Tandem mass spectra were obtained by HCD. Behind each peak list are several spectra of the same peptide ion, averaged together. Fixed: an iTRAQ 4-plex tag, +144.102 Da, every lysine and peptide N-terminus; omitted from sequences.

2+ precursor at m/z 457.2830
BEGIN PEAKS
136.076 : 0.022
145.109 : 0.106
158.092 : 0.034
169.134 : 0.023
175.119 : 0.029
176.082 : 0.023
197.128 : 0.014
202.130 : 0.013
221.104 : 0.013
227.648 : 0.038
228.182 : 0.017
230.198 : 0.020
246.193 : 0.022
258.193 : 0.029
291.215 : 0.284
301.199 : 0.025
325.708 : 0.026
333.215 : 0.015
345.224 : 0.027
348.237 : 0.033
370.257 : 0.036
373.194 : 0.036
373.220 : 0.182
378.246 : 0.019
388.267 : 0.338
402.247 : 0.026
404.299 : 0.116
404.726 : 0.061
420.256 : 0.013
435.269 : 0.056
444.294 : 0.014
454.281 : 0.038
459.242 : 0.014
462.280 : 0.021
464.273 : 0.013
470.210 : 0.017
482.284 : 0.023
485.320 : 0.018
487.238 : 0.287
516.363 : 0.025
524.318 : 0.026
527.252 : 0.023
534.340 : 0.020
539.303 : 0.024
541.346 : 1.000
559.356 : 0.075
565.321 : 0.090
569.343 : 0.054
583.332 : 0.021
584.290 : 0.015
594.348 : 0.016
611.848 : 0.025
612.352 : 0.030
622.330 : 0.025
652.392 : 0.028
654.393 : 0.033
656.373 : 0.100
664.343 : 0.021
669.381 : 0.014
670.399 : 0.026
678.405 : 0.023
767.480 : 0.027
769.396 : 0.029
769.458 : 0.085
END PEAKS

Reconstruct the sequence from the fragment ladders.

The precursor ion (m/z 457.2830, charge 2+) has a neutral mass of 912.551 Da.

y ladder as read from the C-terminus, with water plus a proton (19.018) as the base:
y1 175.119: +156.101 = R
y3 345.224: +170.105 = a gap that could be A + V, or G + L/I
y4 444.294: +99.070 = V
y5 541.346: +97.052 = P
y6 656.373: +115.027 = D
Remainder from the last y ion to MH+: 257.19 = L/I with the terminal +144.10

b ladder, starting at 1.007 for a proton, read from the N-terminus:
b1 258.193: +257.186 = L/I with the terminal +144.10
b2 373.220: +115.027 = D
b4 569.343: +196.123 = a gap that could be P + V
What is left from the last b ion to MH+ less water: 326.21 = a stretch of undetermined residues

These singly charged ions give only part of the sequence: LDPV{170.105}R. Leu and Ile weigh the same, so both are written L.

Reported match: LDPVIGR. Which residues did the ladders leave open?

The gap of 170.105 is IG, calculated 170.106.
Its calculated mass is 912.551 Da, and the precursor gives 912.551.

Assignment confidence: almost certain, 98%
Matched peaks:
541.346  y5
373.220  b2
145.109  intact tag
656.373  y6
569.343  b4
158.092  y1-NH3
175.119  y1
258.193  b1
345.224  y3
524.318  y5-NH3
230.198  a1
444.294  y4